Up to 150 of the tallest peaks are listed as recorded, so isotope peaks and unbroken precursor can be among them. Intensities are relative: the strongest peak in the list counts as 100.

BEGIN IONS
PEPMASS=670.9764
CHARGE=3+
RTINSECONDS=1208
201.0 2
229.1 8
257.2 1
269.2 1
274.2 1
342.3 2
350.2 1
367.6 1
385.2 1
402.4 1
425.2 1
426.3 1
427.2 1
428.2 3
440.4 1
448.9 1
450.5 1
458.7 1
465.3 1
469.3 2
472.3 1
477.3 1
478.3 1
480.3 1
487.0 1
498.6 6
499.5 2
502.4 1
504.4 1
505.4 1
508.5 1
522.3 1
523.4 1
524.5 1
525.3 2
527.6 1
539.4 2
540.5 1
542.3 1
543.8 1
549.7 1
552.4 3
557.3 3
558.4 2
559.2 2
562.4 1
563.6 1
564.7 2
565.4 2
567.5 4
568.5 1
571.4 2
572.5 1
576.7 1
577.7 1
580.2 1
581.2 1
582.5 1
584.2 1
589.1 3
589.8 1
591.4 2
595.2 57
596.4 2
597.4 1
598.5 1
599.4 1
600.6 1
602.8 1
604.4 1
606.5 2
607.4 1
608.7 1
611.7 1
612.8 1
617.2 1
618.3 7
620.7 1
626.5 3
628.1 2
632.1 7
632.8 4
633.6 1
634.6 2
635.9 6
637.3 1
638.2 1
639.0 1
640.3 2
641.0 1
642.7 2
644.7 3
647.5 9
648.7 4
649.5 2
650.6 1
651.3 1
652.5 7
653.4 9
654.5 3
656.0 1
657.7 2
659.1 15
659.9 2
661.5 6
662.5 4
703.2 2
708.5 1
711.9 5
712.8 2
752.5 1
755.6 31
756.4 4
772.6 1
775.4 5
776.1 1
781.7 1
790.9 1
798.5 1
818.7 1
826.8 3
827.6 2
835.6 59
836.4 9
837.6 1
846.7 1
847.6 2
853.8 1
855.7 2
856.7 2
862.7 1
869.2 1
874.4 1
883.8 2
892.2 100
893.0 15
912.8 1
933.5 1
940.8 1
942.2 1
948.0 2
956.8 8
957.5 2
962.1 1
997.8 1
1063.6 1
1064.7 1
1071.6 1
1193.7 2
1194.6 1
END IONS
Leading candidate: VEIC[Carbamidomethyl]SEC[Carbamidomethyl]HPFYTGRQK
Estimated probability: 0.99
Other candidates: none
Modified residues: carbamidomethylation on C4 and carbamidomethylation on C7
Formula: C86H131N25O27S2
Bonds covered: 5 of 15
Source protein: Large ribosomal subunit protein bL31 (rpmE, Q03223)
Species: Bacillus subtilis
Annotated peaks: {"892.2": "y14²⁺", "835.6": "y13²⁺", "595.2": "y14³⁺", "755.6": "y12²⁺", "647.5": "y10²⁺", "229.1": "b2", "567.5": "y9²⁺"}

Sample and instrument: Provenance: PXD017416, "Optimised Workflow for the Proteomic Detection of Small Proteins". In terms of species, the sample is from Bacillus subtilis subsp. subtilis str. 168. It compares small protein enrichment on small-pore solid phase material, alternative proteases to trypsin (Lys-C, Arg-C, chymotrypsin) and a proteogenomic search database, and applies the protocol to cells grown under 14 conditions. The sample: strain: 168 trp+; material: cells (intracellular proteins); extract: Lys-C digest; method: LTQ Orbitrap Elite, CID. The sample was digested using trypsin. Fragment ions were generated by CID. Expect fragment mass errors of up to 0.5 m/z.